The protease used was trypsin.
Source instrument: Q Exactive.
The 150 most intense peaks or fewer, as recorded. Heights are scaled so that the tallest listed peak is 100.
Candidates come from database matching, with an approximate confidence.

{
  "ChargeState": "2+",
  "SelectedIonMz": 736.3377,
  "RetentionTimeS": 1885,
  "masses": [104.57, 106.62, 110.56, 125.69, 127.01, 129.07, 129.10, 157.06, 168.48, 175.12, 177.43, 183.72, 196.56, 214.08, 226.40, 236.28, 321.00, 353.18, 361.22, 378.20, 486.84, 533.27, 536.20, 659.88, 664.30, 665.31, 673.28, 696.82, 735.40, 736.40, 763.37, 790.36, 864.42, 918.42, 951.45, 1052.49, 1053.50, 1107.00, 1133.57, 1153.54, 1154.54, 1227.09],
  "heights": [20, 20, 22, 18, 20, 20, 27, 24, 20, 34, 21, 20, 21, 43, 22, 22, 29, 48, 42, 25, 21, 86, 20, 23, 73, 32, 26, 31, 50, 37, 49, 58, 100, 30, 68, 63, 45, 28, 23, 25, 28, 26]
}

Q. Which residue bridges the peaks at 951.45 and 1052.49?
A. Delta = 101.04; match: threonine (T) (residue mass 101.05).

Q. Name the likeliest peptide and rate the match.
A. SSGSTTSTVMGDSVR
Est. probability: 0.99

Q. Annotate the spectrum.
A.
175.12,y(1)
361.22,y(3)
533.27,y(5)
664.30,y(6)
763.37,y(7)
864.42,y(8)
951.45,y(9)
1052.49,y(10)
1153.54,y(11)
157.06,b(2)-H2O
214.08,b(3)-H2O
790.36,b(9)-H2O
665.31,y(6) isotope
1053.50,y(10) isotope
1154.54,y(11) isotope

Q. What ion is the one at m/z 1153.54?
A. The peak at m/z 1153.54 is assigned to y(11), which represents the last 11 residues (TTSTVMGDSVR), charge 1+.

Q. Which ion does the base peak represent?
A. Peak m/z 864.42 -> y(8): the last 8 residues (TVMGDSVR), charge 1+.

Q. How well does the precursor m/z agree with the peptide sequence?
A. The error is -0.8 ppm, given a calculated m/z of 736.3383.